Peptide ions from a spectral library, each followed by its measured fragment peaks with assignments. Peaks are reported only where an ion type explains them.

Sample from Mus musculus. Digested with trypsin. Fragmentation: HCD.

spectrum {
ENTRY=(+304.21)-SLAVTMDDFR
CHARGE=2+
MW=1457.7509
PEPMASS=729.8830
# m/z,abundance,ion
120.081,12.0,Imm-F
158.092,5.4,y1-NH3
175.119,16.2,y1
305.161,6.2,y2-NH3
305.214,4.6,intact tag
322.188,100.0,y2
392.247,8.5,b1
420.188,2.1,y3-NH3
437.215,19.7,y3
505.331,8.1,b2
548.372,2.1,a3
576.368,15.9,b3
647.441,1.9,a4
675.437,19.0,b4
683.282,2.1,y5
720.878,5.4,parent-H2O^2
758.473,2.4,b5-H2O
776.483,7.7,b5
784.330,4.4,y6
883.399,4.2,y7
907.523,2.0,b6
954.435,5.7,y8
1022.552,11.2,b7
1067.518,5.8,y9
1137.578,38.6,b8
}
Conf.: 99%

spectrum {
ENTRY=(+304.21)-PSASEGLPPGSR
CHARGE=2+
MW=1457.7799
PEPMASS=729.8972
# m/z,abundance,ion
175.119,26.1,y1
305.214,19.1,intact tag
339.166,3.2,PPGS internal
399.199,7.9,y4-NH3
416.225,11.2,y4
489.299,10.8,b2
495.268,4.9,y5-H2O
496.252,47.3,y5-NH3
513.278,72.0,y5
532.343,3.6,a3
560.337,12.4,b3
626.361,3.7,y6
647.367,10.5,b4
683.384,64.1,y7
720.893,30.1,parent-H2O^2
748.418,3.9,a5
776.412,27.0,b5
812.424,7.6,y8
833.433,42.8,b6
899.459,19.4,y9
918.522,26.3,a7
928.507,3.4,b7-H2O
946.517,100.0,b7
970.495,17.3,y10
1043.568,3.7,b8
1057.529,14.9,y11
}
Conf.: 99%

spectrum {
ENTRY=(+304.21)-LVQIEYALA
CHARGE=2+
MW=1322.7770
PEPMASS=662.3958
# m/z,abundance,ion
136.076,75.8,Imm-Y
185.129,3.4,y2-H2O
203.139,9.6,y2
207.113,3.6,YA-CO internal
215.139,1.3,IE-CO internal
235.108,4.1,YA internal
243.134,11.1,IE internal
265.119,2.5,EY-CO internal
293.114,2.5,EY internal
305.215,1.1,intact tag
364.151,1.2,EYA internal
371.193,2.1,QIE internal
390.304,1.9,a1
406.198,1.6,IEY internal
418.299,11.9,b1
517.368,22.1,b2
617.432,1.6,a3
645.425,76.0,b3
730.516,2.0,a4
741.485,1.1,b4-NH3
758.510,27.4,b4
859.559,2.7,a5
870.528,1.3,b5-NH3
887.550,100.0,b5
1022.622,2.2,a6
1050.617,13.5,b6
1121.654,17.2,b7
}
Conf.: 99%